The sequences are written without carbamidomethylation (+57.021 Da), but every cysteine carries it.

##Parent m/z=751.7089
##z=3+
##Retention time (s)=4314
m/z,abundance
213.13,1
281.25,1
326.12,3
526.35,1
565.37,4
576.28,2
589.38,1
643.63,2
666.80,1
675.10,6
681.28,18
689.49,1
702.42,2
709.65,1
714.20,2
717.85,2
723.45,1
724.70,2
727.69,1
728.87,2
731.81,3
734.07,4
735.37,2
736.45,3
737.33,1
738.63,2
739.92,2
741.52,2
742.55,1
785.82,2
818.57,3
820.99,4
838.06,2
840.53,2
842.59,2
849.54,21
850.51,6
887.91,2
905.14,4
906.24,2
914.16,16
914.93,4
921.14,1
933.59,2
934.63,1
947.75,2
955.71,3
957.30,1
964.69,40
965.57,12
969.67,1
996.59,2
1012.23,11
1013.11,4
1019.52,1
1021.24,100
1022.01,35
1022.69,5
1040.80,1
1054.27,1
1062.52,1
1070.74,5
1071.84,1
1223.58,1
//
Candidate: not identified
Measured neutral mass: 2252.105 Da

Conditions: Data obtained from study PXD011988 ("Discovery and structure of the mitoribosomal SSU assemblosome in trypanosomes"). Derived from Trypanosoma brucei brucei TREU927. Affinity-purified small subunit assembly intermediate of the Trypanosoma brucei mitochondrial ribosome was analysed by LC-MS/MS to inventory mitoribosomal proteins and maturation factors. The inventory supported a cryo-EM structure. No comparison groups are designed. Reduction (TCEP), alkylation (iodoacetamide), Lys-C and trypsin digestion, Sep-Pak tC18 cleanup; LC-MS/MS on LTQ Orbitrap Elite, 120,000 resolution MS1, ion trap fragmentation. Conditions of this sample: strain: TREU927; material: affinity-purified mitoribosomal small subunit assembly intermediate. Enzyme: trypsin. MS/MS acquired on LTQ Orbitrap Elite. Fragments were measured at unit resolution, so match them within 0.5 m/z.